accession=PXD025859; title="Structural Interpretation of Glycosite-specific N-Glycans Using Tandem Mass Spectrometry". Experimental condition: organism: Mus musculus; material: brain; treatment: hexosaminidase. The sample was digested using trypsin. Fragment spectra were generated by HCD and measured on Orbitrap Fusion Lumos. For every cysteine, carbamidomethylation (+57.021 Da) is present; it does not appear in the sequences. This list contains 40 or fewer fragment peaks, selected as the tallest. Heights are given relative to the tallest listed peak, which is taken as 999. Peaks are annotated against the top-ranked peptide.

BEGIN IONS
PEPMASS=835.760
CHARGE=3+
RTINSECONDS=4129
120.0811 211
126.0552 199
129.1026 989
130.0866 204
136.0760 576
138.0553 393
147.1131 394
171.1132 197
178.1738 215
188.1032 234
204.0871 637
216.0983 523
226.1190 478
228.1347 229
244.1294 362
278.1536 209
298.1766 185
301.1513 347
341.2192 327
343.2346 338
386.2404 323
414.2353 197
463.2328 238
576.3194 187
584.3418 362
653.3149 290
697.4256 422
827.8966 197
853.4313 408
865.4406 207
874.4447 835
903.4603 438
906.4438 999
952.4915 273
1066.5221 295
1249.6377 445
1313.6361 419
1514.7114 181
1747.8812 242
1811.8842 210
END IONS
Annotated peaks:
| m/z | ion |
|---|---|
| 147.1131 | y1 |
| 653.3149 | y5 |
| 853.4313 | y7 |
| 952.4915 | y8 |
| 216.0983 | b2 |
| 129.1026 | y1-H2O |
| 130.0866 | y1-NH3 |
| 244.1294 | y2-H2O |
| 188.1032 | a2 |
| 136.0760 | immonium Y |
Suggested sequence: NTALETLHQN[+0.9840]SITQVSIYEVDK as its M+1 isotope 0.50; NTALETLHQ[+0.9840]NSITQVSIYEVDK as its M+1 isotope 0.10
Observed mass: 2504.258 Da (M+1 peak)